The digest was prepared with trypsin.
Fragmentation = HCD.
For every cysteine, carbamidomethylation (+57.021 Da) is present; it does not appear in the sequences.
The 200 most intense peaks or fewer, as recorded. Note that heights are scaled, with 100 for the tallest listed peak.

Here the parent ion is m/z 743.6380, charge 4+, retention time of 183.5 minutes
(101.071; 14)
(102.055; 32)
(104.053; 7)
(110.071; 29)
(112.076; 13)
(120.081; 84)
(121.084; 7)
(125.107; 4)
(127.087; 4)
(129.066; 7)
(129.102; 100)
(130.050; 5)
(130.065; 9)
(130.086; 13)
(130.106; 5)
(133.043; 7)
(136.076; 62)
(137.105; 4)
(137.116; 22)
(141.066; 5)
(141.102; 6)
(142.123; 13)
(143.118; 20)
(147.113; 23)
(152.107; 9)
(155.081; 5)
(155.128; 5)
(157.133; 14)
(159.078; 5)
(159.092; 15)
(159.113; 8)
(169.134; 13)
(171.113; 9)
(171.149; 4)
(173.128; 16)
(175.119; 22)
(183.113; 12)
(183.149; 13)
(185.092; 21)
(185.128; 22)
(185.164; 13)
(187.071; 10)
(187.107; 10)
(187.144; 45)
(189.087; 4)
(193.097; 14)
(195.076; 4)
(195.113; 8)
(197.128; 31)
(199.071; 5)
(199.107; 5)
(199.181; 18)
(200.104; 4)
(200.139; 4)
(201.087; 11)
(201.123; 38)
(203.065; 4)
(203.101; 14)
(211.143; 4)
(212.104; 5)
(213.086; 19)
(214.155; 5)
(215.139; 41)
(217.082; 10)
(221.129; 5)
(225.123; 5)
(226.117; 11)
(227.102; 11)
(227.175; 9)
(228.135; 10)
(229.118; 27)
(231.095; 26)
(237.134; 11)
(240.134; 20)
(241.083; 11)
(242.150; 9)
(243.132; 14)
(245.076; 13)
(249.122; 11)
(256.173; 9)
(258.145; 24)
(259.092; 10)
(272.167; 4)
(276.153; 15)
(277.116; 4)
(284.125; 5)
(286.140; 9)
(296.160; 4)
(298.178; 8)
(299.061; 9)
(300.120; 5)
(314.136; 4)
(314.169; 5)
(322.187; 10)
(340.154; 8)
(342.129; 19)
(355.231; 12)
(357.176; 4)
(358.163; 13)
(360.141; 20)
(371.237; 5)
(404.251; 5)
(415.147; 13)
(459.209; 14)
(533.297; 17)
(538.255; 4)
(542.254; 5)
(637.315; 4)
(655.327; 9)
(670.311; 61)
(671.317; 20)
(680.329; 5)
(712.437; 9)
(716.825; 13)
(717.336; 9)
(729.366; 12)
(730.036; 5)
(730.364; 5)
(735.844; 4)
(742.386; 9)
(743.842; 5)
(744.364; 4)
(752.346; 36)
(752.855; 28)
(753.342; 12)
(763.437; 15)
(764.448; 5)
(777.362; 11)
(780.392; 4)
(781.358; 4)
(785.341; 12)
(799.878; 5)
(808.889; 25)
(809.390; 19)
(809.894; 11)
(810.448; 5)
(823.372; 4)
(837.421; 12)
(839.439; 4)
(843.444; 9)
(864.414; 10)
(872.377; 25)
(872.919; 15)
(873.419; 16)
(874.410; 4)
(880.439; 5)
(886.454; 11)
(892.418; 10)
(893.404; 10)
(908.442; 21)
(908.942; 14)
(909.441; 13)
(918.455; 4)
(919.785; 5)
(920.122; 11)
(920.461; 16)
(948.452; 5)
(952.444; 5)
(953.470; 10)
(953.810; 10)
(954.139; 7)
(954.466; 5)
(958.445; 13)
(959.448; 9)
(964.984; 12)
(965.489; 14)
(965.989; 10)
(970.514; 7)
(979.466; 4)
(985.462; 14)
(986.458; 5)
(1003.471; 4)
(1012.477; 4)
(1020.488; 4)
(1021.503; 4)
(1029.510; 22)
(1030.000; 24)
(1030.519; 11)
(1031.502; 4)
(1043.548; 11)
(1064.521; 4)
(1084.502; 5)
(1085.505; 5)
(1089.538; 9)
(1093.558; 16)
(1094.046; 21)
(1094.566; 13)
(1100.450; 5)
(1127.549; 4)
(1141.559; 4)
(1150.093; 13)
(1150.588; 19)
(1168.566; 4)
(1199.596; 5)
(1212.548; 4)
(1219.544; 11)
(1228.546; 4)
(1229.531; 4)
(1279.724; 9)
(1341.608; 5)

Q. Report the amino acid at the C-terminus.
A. Lysine (K)

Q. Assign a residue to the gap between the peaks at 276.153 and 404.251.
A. Difference 128.098, in line with lysine (K) (residue mass 128.095).

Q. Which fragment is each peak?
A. y1+ (147.11), y2+ (276.15), y3+ (404.25), y4+ (533.30), y6+ (777.36), y10+ (1219.54), y11+++ (459.21), y12++ (716.83), y13++ (752.35), y14++ (808.89), y15++ (872.92), y16++ (908.44), y17++ (964.98), y18++ (1029.51), y19++ (1093.56), y19+++ (729.37), y20++ (1150.09), y24+++ (919.79), y25+++ (953.47), b2+ (215.14), b9+ (1043.55), y1-H2O+ (129.10), y1-NH3+ (130.09), y2-H2O+ (258.15), y14-H2O++ (799.88), y15-NH3++ (864.41), y18-H2O++ (1020.49), y20-NH3++ (1141.56), b2-H2O+ (197.13), b3-H2O+ (298.18), b6-H2O+ (655.33), a2+ (187.14), IAG internal (242.15), ELA-H2O internal (296.16), ELA internal (314.17), TEE-H2O internal (342.13), EEV internal (358.16), TEE internal (360.14), imm. Q (101.07), imm. E (102.06), y14++ M+1 (809.39), y14++ M+2 (809.89), y15++ M+1 (873.42), y16++ M+1 (908.94), y16++ M+2 (909.44), y24+++ M+1 (920.12), y24+++ M+2 (920.46), y25+++ M+1 (953.81), y25+++ M+2 (954.14), y25+++ M+3 (954.47), y17++ M+1 (965.49), y17++ M+2 (965.99), y20++ M+1 (1150.59)

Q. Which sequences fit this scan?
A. LTTEEVIKELAQIAGRPTEDEDEKEK
Assignment confidence: 0.99